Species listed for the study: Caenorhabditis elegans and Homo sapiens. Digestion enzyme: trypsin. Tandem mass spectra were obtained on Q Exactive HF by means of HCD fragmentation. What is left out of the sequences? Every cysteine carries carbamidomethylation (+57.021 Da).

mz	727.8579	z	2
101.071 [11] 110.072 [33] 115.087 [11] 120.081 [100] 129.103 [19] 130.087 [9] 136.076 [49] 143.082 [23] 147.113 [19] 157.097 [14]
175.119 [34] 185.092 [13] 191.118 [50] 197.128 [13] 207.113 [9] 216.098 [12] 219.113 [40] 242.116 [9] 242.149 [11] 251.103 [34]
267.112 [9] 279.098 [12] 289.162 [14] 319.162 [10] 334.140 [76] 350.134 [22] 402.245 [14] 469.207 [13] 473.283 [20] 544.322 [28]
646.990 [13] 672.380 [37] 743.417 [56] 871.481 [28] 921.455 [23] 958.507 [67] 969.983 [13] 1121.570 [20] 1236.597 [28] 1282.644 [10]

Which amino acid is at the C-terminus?
Residue: arginine (R).

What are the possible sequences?
1. FADYSQAQAALNR, probability 99%

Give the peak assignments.
immonium Q at 101.07, internal AA-CO at 115.09, immonium F at 120.08, immonium Y at 136.08, internal AA at 143.08, y1 at 175.12, a2 at 191.12, internal SQ at 216.10, b2 at 219.11, internal YS at 251.10, internal DY at 279.10, y2 at 289.16, b3 at 334.14, internal ADY at 350.13, y3 at 402.25, y4 at 473.28, y5 at 544.32, y6 at 672.38, y7 at 743.42, y8 at 871.48, y9 at 958.51, y10 at 1121.57, y11 at 1236.60

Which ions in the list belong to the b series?
b2 and b3.

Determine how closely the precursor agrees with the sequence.
Expected m/z 727.8548; deviation +4.3 ppm.

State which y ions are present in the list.
y1, y2, y3, y4, y5, y6, y7, y8, y9, y10 and y11.

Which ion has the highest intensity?
The m/z 120.081 peak is immonium F, meaning the immonium ion of phenylalanine.